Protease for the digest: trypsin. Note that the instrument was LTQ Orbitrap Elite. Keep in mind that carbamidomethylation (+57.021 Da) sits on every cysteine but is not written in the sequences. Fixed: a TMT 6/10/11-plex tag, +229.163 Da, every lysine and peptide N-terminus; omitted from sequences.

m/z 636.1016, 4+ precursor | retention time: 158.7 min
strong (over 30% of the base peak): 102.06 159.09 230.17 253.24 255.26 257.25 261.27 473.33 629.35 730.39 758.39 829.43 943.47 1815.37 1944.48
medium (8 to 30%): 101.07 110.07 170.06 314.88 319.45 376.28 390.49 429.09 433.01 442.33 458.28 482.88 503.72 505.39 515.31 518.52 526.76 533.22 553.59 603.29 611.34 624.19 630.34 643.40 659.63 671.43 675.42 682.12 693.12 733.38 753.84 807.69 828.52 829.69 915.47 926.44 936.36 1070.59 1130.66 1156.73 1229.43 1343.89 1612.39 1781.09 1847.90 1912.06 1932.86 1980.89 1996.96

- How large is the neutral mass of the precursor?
  By the relation M = (m/z − 1.00728) × 4, M is 2540.377 Da.

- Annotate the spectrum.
  * 376.28 = y1
* 473.33 = y2
* 1156.73 = y8
* 458.28 = b2
* 515.31 = b3
* 629.35 = b4
* 758.39 = b5
* 829.43 = b6
* 943.47 = b7
* 611.34 = b4-H2O
* 926.44 = b7-NH3
* 730.39 = a5
* 915.47 = a7
* 101.07 = Imm-Q
* 102.06 = Imm-E
* 159.09 = Imm-W
* 230.17 = cleaved tag

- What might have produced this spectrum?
  LDGNEANWQQLEATLRPK
Probability correct: 99%